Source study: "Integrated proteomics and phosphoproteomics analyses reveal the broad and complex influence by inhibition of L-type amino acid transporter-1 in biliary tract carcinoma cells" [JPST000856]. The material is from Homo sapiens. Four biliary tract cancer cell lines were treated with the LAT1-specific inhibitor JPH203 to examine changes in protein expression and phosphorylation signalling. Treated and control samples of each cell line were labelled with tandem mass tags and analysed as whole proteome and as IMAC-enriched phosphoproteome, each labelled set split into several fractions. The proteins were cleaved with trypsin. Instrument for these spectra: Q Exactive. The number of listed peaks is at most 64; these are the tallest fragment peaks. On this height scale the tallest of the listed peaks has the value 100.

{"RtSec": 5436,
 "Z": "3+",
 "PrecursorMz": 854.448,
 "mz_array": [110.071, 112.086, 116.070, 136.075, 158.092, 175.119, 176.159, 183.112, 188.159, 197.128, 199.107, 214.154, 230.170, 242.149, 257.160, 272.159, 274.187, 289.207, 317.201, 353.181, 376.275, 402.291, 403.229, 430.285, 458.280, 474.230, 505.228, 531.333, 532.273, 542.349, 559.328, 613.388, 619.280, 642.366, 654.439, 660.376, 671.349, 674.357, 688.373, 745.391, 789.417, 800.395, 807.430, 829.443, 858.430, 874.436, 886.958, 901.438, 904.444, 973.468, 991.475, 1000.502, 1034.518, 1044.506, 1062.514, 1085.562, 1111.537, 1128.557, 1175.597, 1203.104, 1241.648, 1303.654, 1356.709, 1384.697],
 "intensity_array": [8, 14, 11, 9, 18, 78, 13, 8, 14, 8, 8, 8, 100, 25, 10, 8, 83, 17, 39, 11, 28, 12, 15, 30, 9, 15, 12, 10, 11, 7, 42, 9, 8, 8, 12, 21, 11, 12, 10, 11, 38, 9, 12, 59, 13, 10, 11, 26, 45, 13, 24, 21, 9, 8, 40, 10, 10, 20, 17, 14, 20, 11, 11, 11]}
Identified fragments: y1 = 175.119, y2 = 274.187, y3 = 403.229, y4 = 532.273, y5 = 688.373, y14^2 = 829.443, y15^2 = 886.958, b1 = 317.201, b2 = 430.285, b3 = 559.328, b4 = 660.376, b5 = 789.417, b6 = 904.444, b7 = 991.475, b8 = 1062.514, b9 = 1175.597, b10 = 1303.654, y1-NH3 = 158.092, y2-NH3 = 257.160, y5-NH3 = 671.349, y6-NH3 = 800.395, y7-NH3 = 901.438, y8-NH3 = 1000.502, y9-NH3 = 1128.557, y10-NH3 = 1241.648, b4-H2O = 642.366, b7-H2O = 973.468, b8-H2O = 1044.506, a1 = 289.207, a2 = 402.291, a3 = 531.333, a8 = 1034.518, internal LQ-CO = 214.154, internal LQ = 242.149, internal SAL = 272.159, imm. R-NH3 = 112.086, cleaved tag = 230.170
Proposed sequence: (+229.16)-SLETEN(+0.98)SALQLQVTEREEVR, probability 99%
Mods: a TMT 6/10/11-plex tag on the N-terminus and deamidation on N6; Backbone bonds with an ion: 15 of 19; Observed mass: 2560.322 Da